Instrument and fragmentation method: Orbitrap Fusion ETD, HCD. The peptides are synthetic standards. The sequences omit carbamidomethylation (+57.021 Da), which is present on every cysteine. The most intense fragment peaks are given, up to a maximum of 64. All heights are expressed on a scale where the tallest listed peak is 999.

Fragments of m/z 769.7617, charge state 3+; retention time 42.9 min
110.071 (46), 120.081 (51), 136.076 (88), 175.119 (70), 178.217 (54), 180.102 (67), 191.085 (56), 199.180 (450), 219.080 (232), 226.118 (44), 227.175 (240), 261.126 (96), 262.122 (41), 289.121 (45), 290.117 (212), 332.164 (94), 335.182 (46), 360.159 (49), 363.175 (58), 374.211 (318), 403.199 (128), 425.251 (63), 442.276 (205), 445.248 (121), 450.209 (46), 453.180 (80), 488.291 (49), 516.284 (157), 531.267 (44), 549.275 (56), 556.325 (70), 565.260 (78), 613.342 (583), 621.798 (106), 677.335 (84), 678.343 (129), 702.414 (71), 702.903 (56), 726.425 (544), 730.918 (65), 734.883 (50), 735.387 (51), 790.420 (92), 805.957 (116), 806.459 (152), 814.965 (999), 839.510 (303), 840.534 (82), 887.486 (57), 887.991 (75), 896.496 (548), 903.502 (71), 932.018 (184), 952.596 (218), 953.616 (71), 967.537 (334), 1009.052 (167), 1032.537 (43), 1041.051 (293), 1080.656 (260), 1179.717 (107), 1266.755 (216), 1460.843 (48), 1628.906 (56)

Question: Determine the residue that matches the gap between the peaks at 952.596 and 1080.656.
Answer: Gap of 128.060 observed, consistent with residue mass 128.059 for glutamine (Q).

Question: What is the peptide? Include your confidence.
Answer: {"IIM[Oxidation]AAYPAGHSVQLILGNPGLR": 0.99}

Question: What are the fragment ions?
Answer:
110.071 → imm H
136.076 → imm Y
175.119 → y1
191.085 → internal M[Oxidation]A-CO
199.180 → a2
219.080 → internal M[Oxidation]A
226.118 → internal PAG
227.175 → b2
261.126 → internal IM[Oxidation]
290.117 → internal M[Oxidation]AA
332.164 → internal IM[Oxidation]A
363.175 → internal PAGH
374.211 → b3
403.199 → internal IM[Oxidation]AA
425.251 → y4-NH3
442.276 → y4
445.248 → b4
450.209 → internal PAGHS
453.180 → internal M[Oxidation]AAY
488.291 → a5
516.284 → b5
549.275 → internal PAGHSV
556.325 → y5
613.342 → y6
678.343 → b13²⁺
702.414 → y13²⁺
726.425 → y7
730.918 → y14²⁺
734.883 → b14²⁺
735.387 → b14²⁺ M+1
805.957 → y16-H2O²⁺
806.459 → y16-NH3²⁺
814.965 → y16²⁺
839.510 → y8
887.486 → y17-H2O²⁺
887.991 → y17-NH3²⁺
896.496 → y17²⁺
932.018 → y18²⁺
952.596 → y9
967.537 → y19²⁺
1009.052 → y20-CH4SO²⁺
1032.537 → y20-NH3²⁺
1041.051 → y20²⁺
1080.656 → y10
1179.717 → y11
1266.755 → y12
1460.843 → y14

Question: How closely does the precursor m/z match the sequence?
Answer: The theoretical value, m/z 769.7596, yields a relative error of +2.8 ppm.

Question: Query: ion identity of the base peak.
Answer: The ion observed at m/z 814.965 is y16²⁺. It represents the last 16 residues (PAGHSVQLILGNPGLR), charge 2+.

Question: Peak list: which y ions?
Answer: y1, y4, y5, y6, y7, y8, y9, y10, y11, y12, y13, y14, y16, y17, y18, y19 and y20.

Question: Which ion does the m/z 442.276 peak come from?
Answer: m/z 442.276 = y4; the last 4 residues (PGLR), charge 1+.